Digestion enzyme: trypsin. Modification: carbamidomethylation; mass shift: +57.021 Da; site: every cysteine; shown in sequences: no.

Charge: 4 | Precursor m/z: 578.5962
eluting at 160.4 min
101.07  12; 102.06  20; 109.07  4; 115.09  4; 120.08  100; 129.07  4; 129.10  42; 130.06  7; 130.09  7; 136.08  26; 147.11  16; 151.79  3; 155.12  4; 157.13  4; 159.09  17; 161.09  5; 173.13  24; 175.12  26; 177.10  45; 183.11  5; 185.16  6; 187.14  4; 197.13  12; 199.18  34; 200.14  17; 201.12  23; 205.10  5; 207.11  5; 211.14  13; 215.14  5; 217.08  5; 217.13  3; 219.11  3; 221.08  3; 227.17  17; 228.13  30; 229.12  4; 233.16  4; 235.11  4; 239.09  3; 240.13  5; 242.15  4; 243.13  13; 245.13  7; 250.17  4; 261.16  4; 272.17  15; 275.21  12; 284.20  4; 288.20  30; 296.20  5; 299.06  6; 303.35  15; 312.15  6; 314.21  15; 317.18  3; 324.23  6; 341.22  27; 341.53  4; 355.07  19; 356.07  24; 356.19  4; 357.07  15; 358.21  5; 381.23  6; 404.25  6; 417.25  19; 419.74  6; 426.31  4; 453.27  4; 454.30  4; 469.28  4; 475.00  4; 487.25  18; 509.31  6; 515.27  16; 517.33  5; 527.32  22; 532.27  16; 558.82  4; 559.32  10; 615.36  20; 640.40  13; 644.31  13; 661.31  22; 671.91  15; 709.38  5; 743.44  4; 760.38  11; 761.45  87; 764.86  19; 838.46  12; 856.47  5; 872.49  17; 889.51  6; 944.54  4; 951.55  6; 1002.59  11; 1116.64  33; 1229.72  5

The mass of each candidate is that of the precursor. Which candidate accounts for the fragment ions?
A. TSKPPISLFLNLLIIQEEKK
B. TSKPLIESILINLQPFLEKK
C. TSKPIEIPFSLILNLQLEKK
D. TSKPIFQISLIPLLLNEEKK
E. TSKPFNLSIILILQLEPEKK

B fits best. Per candidate, the matched b and y ions number 5 for A, 18 for B, 7 for C, 6 for D and 6 for E.

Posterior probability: 0.99
Ions assigned: 101.07 [imm(Q)], 102.06 [imm(E)], 120.08 [imm(F)], 129.10 [y(1)-H2O], 130.09 [y(1)-NH3], 147.11 [y(1)], 159.09 [b(3)^2+], 161.09 [a(2)], 250.17 [y(4)-H2O^2+], 275.21 [y(2)], 296.20 [internal SIL-H2O], 314.21 [internal SIL], 317.18 [b(3)], 324.23 [internal PLI], 341.22 [internal LIN], 356.19 [internal NLQ], 358.21 [internal PFL], 381.23 [y(6)^2+], 404.25 [y(3)], 419.74 [b(8)-H2O^2+], 453.27 [internal PLIE], 454.30 [internal ILIN], 469.28 [internal INLQ], 487.25 [internal PFLE], 509.31 [b(5)-H2O], 517.33 [y(4)], 527.32 [b(5)], 558.82 [y(9)^2+], 615.36 [y(10)^2+], 640.40 [b(6)], 671.91 [y(11)^2+], 743.44 [y(6)-H2O], 761.45 [y(6)], 838.46 [b(8)-H2O], 856.47 [b(8)], 872.49 [y(7)-NH3], 889.51 [y(7)], 951.55 [b(9)-H2O], 1002.59 [y(8)], 1116.64 [y(9)], 1229.72 [y(10)]